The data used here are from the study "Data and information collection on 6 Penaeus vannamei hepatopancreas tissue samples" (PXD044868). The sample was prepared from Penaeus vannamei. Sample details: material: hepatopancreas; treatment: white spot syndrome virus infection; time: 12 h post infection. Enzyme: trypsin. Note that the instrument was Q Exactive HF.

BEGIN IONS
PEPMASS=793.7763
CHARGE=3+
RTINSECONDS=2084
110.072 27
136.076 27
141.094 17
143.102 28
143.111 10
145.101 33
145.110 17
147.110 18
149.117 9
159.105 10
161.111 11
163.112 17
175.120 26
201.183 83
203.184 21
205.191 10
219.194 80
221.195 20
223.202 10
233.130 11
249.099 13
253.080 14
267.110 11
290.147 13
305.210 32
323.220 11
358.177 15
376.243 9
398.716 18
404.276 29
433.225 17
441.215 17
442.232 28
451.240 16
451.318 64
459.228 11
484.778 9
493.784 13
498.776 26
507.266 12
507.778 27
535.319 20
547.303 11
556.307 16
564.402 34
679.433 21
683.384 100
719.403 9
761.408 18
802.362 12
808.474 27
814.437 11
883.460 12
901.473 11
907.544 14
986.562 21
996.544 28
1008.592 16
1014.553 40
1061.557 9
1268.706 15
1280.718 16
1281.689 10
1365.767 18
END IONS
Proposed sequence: EHK[+304.2054]DSLPPYTVEDLK[+304.2054] 99%
PTMs: an iTRAQ 8-plex tag on K3 and an iTRAQ 8-plex tag on K15
Formula: C93[13C]14H171N25[15N]2O33
Theoretical neutral mass: 2378.2943 Da
Intensity explained: 49%
Backbone bonds with an ion: 11 of 14
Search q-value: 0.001
Measured neutral mass: 2378.307 Da
Residues whose order the peaks leave open: E1-H2, K3-D4, P8-Y9
Interpreted peaks:
| m/z | ion |
|---|---|
| 110.072 | imm H |
| 136.076 | imm Y |
| 249.099 | b(2)-H2O |
| 267.110 | b(2) |
| 358.177 | internal-PPY |
| 398.716 | b(4)-H2O++ |
| 442.232 | b(5)-H2O++ |
| 451.240 | b(5)++ |
| 451.318 | y(1) |
| 459.228 | internal-PPYT |
| 498.776 | b(6)-H2O++ |
| 507.778 | b(6)++ |
| 547.303 | b(7)-H2O++ |
| 556.307 | b(7)++ |
| 564.402 | y(2) |
| 679.433 | y(3) |
| 683.384 | y(9)++ |
| 808.474 | y(4) |
| 814.437 | b(4) |
| 883.460 | b(5)-H2O |
| 901.473 | b(5) |
| 907.544 | y(5) |
| 986.562 | a(6) |
| 996.544 | b(6)-H2O |
| 1008.592 | y(6) |
| 1014.553 | b(6) |
| 1268.706 | y(8) |
| 1365.767 | y(9) |